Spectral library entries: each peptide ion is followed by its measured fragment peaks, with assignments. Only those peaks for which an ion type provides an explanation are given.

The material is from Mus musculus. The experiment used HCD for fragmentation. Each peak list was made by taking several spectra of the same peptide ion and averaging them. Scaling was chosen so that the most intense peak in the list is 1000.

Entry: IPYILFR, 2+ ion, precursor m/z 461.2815
70.066 (183)(P immonium) 86.097 (554)(L/I immonium) 112.088 (65)(R-NH3 immonium) 120.082 (314)(F immonium) 136.077 (85)(Y immonium) 158.093 (122)(y1-NH3) 175.120 (463)(y1) 183.150 (756)(a2)
199.182 (19)(int IL-CO) 211.145 (555)(b2) 227.177 (23)(int IL) 233.130 (454)(int PY-CO) 233.166 (25)(int LF-CO) 249.161 (25)(int YI-CO) 261.125 (207)(int PY) 261.160 (29)(int LF)
277.156 (40)(int YI) 305.163 (148)(y2-NH3) 322.189 (116)(y2) 346.215 (35)(a3) 374.209 (396)(b3) 404.741 (1000)(y6++) 418.250 (41)(y3-NH3) 435.273 (262)(y3)
452.278 (29)(parent-H2O++) 459.299 (64)(a4) 487.294 (315)(b4) 531.332 (19)(y4-NH3) 548.358 (504)(y4) 600.379 (58)(b5) 711.423 (364)(y5) 808.474 (64)(y6)
Certainty: near certain

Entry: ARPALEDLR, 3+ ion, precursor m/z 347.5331
84.044 (147)(E-H2O immonium) 86.096 (1000)(L/I immonium) 102.055 (224)(E immonium) 112.086 (29)(R-NH3 immonium) 141.101 (29)(int PA-CO) 158.091 (83)(y1-NH3) 169.096 (29)(int PA) 175.118 (391)(y1)
211.117 (260)(b2-NH3) 228.144 (155)(b2) 271.173 (21)(y2-NH3) 288.201 (572)(y2) 368.237 (223)(a4) 396.232 (520)(b4) 403.227 (126)(y3) 481.320 (115)(a5)
509.316 (93)(b5) 514.258 (41)(y4-H2O) 532.269 (97)(y4)
Certainty: very likely

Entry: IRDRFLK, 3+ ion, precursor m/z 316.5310
84.081 (687)(K-NH3 immonium) 86.096 (1000)(L/I immonium) 88.039 (28)(D immonium) 120.080 (800)(F immonium) 129.101 (493)(y1-H2O) 130.085 (396)(y1-NH3) 147.112 (552)(y1) 233.162 (127)(int FL-CO)
242.183 (55)(y2-H2O) 260.195 (153)(y2) 261.157 (28)(int FL) 385.206 (41)(b3) 407.260 (117)(y3)
Certainty: near certain

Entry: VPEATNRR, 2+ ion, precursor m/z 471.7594
70.066 (543)(P immonium) 72.082 (313)(V immonium) 84.045 (31)(E-H2O immonium) 102.056 (42)(E immonium) 112.088 (122)(R-NH3 immonium) 155.083 (23)(int AT-H2O) 157.109 (26)(y1-H2O) 158.093 (21)(y1-NH3)
169.135 (102)(a2) 173.093 (60)(int AT) 175.120 (281)(y1) 197.130 (73)(b2) 199.109 (86)(int PE-CO) 201.088 (40)(int EA) 227.104 (119)(int PE) 298.141 (36)(int PEA)
309.179 (254)(y5++) 326.173 (35)(b3) 373.701 (49)(y6++) 413.223 (38)(y7-H2O++) 413.715 (333)(y7-NH3++) 422.228 (1000)(y7++) 462.757 (57)(parent-H2O++) 463.251 (102)(parent-NH3++)
529.282 (35)(y4-NH3) 546.312 (20)(y4) 600.323 (85)(y5-NH3) 617.346 (29)(y5) 669.339 (28)(int PEATNR) 729.370 (69)(y6-NH3) 746.395 (37)(y6) 826.423 (29)(y7-NH3)
843.449 (21)(y7)
Certainty: near certain